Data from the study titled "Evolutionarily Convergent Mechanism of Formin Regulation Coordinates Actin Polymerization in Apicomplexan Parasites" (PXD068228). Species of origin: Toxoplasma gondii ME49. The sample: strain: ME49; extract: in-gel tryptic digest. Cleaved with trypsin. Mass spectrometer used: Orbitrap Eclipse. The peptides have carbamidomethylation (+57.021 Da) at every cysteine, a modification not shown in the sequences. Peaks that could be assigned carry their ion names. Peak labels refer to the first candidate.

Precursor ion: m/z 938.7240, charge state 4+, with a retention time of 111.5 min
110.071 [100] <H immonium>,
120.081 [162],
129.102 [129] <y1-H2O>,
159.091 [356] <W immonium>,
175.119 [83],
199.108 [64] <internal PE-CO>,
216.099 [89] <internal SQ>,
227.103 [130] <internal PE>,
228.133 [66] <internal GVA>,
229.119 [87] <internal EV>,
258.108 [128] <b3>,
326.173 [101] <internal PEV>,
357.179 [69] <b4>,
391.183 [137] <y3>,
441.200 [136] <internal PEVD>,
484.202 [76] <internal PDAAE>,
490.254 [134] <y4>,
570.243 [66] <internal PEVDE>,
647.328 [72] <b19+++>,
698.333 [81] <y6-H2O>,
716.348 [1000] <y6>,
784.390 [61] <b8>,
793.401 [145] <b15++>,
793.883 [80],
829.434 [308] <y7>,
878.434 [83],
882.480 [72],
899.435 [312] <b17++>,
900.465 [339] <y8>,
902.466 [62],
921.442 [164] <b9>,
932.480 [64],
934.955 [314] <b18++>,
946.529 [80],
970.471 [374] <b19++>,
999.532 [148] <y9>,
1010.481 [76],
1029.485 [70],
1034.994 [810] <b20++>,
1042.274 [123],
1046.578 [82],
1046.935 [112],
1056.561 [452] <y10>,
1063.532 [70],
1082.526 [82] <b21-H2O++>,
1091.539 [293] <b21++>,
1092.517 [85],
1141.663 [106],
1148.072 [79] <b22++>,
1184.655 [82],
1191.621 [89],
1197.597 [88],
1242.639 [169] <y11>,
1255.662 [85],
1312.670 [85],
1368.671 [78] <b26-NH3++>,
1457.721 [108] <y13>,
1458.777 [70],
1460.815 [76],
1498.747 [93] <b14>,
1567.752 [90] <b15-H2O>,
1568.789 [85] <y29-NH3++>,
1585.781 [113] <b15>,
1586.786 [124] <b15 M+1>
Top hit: GEAVLEQGHPHMVLSPDAAELLSQWGVALPEVDEK
Match probability: 99%
Theoretical neutral mass: 3750.8563 Da; Error: +2.8 ppm; Explained intensity: 80%; Bond coverage: 20 of 34; Protein: Formin FRM1 (FRM1, S8F5G6)